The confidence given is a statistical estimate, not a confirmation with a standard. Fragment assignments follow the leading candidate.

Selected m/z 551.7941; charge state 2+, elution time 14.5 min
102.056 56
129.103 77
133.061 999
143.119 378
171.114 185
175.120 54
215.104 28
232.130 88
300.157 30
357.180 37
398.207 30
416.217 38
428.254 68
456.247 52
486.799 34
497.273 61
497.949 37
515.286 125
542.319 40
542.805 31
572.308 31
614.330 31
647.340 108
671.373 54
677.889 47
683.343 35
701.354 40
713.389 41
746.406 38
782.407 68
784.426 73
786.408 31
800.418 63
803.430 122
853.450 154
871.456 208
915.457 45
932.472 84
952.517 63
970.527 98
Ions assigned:
102.056,imm E
133.061,y1
143.119,a2
171.114,b2
215.104,y2-NH3
232.130,y2
300.157,b3
357.180,b4
416.217,int. KEAS
428.254,a5
456.247,b5
647.340,y6
713.389,b7
746.406,y7
784.426,b8
786.408,y8-NH3
803.430,y8
853.450,b9-H2O
871.456,b9
932.472,y9
952.517,b10-H2O
970.527,b10
Hits:
1. GLEGVKEASVN (confidence 99%)
Formula: C46H79N13O18
Calculated mass: 1101.5666 Da
Precursor mass error: +6.4 ppm
Matched intensity: 77%
Backbone bonds with an ion: 8 of 10
Observed mass: 1101.574 Da
Cleavage: one end was not made by the enzyme
Stretches of unproven order: G1-L2, K6-E7

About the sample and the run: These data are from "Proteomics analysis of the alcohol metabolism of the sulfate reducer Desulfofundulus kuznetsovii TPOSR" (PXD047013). The analysed material came from Desulfofundulus sp. TPOSR. Experimental condition: strain: TPOSR (DSM 110707); genome: GCF_011393055.1; material: cells; treatment: methanol (20 mM) as electron donor; time: mid-exponential phase. The digestion used trypsin. Tandem mass spectra were obtained on Orbitrap Exploris 480 by means of HCD fragmentation.